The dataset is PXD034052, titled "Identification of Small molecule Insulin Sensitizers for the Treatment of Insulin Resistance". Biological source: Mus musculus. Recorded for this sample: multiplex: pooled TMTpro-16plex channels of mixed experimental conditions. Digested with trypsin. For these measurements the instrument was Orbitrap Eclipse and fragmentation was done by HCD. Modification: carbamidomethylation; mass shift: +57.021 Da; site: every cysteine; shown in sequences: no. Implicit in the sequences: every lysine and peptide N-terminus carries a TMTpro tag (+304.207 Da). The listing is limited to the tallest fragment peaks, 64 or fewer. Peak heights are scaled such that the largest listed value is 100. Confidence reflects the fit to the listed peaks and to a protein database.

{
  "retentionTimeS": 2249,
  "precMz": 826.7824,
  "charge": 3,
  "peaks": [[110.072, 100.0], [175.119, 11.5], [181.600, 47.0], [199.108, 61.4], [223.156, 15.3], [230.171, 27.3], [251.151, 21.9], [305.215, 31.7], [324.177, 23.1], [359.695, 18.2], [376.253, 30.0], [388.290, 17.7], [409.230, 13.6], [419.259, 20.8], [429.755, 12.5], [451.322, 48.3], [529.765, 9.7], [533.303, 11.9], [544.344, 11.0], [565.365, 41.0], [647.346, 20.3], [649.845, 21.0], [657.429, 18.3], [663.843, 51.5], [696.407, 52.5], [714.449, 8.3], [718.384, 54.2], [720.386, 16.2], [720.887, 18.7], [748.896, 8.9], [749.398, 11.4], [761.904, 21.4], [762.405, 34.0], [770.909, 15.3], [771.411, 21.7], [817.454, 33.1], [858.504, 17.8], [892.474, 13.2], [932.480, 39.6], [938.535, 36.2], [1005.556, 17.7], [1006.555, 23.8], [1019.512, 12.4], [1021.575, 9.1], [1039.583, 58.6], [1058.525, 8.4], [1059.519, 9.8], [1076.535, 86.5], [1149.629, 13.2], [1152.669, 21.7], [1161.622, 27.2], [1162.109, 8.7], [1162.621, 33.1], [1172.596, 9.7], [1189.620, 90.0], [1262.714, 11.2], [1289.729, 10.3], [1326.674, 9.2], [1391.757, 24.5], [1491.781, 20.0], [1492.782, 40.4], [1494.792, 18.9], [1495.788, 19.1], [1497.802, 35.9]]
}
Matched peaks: 110.072: imm(H) | 223.156: internal IH-CO | 251.151: internal IH | 305.215: intact tag | 419.259: b1 | 451.322: y1 | 533.303: b2 | 565.365: y2 | 647.346: b3 | 663.843: b10(2+) | 696.407: y3 | 718.384: b4 | 720.386: b11(2+) | 720.887: b11(2+)+i | 761.904: b12-H2O(2+) | 762.405: b12-H2O(2+)+i | 770.909: b12(2+) | 771.411: b12(2+)+i | 817.454: b5 | 932.480: b6 | 938.535: y5 | 1019.512: b7 | 1021.575: y6-H2O | 1039.583: y6 | 1058.525: b8-H2O | 1076.535: b8 | 1152.669: y7 | 1161.622: a9 | 1162.621: a9+i | 1172.596: b9-NH3 | 1189.620: b9 | 1289.729: y8 | 1326.674: b10
Putative peptide: NNNAVDSGIHLTIEMNK - 99%
PTMs: only the fixed ones
Molecular formula: C93[13C]14H178N26[15N]4O34S
Monoisotopic mass: 2477.3194 Da
Precursor mass error: +2.4 ppm
Explained intensity: 63%
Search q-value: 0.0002
Protein: Plasma membrane calcium-transporting ATPase 1 (Atp2b1, G5E829)
Location: 1186-1202
Neutral mass: 2477.325 Da
Order not shown by the fragments: I13-E14